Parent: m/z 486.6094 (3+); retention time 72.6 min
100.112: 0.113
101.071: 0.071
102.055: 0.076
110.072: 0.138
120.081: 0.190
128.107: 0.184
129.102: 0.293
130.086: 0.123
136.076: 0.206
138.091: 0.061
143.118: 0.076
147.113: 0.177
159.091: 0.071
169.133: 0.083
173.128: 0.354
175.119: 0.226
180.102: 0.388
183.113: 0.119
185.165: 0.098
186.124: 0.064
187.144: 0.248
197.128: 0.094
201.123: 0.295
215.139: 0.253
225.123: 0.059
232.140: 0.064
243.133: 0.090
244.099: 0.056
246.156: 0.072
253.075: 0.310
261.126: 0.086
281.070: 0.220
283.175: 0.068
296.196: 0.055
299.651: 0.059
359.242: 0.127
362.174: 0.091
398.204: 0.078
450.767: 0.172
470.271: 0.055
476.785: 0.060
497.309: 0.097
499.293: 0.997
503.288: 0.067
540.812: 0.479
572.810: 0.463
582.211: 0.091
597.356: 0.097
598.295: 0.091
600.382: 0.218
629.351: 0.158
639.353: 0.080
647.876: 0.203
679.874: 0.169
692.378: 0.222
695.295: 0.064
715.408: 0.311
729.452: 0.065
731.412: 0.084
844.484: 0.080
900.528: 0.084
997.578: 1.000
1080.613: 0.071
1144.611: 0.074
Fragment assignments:
imm. Q: 101.071
a2: 173.128
y1: 175.119
b2-18: 183.113
internal-TI-28: 187.144
internal-TI-18: 197.128
b2: 201.123
internal-TI: 215.139
y2: 246.156
internal-IM[Oxidation]: 261.126
internal-PK[Carbamidomethyl]: 283.175
b3-18: 296.196
y3: 359.242
internal-TIM[Oxidation]: 362.174
internal-PK[Carbamidomethyl]D: 398.204
y7^2+: 450.767
y4-17: 470.271
y8^2+: 499.293
y9-64^2+: 540.812
y9^2+: 572.810
y10-64^2+: 597.356
y5: 600.382
y10^2+: 629.351
y11-64^2+: 647.876
y11^2+: 679.874
y6: 715.408
y7: 900.528
y8: 997.578
y9-64: 1080.613
y9: 1144.611
Candidates, best first:
  VTIM[Oxidation]PK[Carbamidomethyl]DIQLAR: 90%
Formula: C63H112N18O19S; Precursor error: -0.6 ppm; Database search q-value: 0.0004; Neutral mass: 1456.806 Da; Residues whose order the peaks leave open: I8-Q9

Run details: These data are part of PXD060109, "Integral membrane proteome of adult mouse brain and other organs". This sample is of Mus musculus origin. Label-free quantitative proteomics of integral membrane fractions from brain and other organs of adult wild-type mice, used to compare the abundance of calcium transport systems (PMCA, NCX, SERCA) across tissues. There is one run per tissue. Recorded for this sample: genotype: wild type; material: bladder; extract: integral membrane fraction (carbonate-extracted); time: adult. Digestion: trypsin.